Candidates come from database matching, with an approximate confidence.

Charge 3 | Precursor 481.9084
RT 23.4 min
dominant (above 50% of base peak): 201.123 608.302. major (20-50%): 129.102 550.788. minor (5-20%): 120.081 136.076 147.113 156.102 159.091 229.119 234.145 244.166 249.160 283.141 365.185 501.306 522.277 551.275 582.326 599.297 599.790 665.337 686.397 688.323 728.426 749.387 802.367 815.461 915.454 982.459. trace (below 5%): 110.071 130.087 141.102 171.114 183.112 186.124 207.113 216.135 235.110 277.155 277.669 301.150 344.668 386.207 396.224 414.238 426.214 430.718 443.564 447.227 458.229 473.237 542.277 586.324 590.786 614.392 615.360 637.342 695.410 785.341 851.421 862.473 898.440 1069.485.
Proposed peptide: DIDGKINHWMSK
Confidence: secure
Modified residues: none; Monoisotopic mass: 1442.6976 Da; Bonds covered: 11 of 11; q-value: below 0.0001; From protein: Fumarate reductase/succinate dehydrogenase flavoprotein domain protein (Celly_1790, F0RBX9); Residues: 517-528; Taxon: Cellulophaga lytica
Annotation:
| m/z | ion |
|---|---|
| 201.123 | a2+ |
| 608.302 | y10++ |
| 129.102 | y1-H2O+ |
| 550.788 | y9++ |
| 551.275 | internal-INHW |
| 234.145 | y2+ |
| 599.790 | y10-NH3++ |
| 802.367 | y6+ |
| 915.454 | y7+ |
| 365.185 | y3+ |
| 229.119 | b2+ |
| 147.113 | y1+ |
| 599.297 | y10-H2O++ |
| 159.091 | imm(W) |
| 688.323 | y5+ |
| 522.277 | y8++ |
| 414.238 | internal-IDGK |
| 110.071 | imm(H) |
| 186.124 | internal-GK |
| 130.087 | y1-NH3+ |
| 542.277 | y9-NH3++ |
| 301.150 | internal-DGK |
| 216.135 | y2-H2O+ |
| 447.227 | b8++ |
| 458.229 | y7++ |
| 443.564 | y11+++ |
| 785.341 | y6-NH3+ |
| 344.668 | y5++ |
Likely also present: FSNIGSLPK, 2+, precursor 481.77. Ions: b2+ 235.110, y2+ 244.166, y5+ 501.306, y6+ 614.392, y7+ 728.426, y8+ 815.461

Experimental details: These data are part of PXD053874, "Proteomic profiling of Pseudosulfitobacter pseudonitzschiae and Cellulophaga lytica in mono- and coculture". Species in the dataset: Cellulophaga lytica and Pseudosulfitobacter pseudonitzschiae. Conditions of this sample: material: cells from agar colonies; medium: RMAR agar (1.2% agar). Enzyme: trypsin. The instrument in this experiment was Orbitrap Exploris 480; ions were fragmented by HCD.